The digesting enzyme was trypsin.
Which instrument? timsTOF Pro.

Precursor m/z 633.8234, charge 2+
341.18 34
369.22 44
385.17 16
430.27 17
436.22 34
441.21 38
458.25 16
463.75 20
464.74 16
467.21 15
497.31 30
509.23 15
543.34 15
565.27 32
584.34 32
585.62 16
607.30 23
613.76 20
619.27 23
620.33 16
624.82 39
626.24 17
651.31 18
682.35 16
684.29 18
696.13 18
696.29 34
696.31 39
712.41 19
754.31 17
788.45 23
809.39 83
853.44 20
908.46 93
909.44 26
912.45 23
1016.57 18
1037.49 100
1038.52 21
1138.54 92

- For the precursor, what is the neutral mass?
  First m/z − 1.00728, then × 2: 1265.632 Da.

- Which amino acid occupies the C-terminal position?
  Arginine, R.

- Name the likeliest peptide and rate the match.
  KTEVLMENFR, 0.99

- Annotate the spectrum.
  - b3-H2O, 341.18
- y3, 436.22
- b4, 458.25
- y4, 565.27
- precursor-H2O++, 624.82
- y5, 696.31
- y6, 809.39
- y7, 908.46
- y8, 1037.49
- y9, 1138.54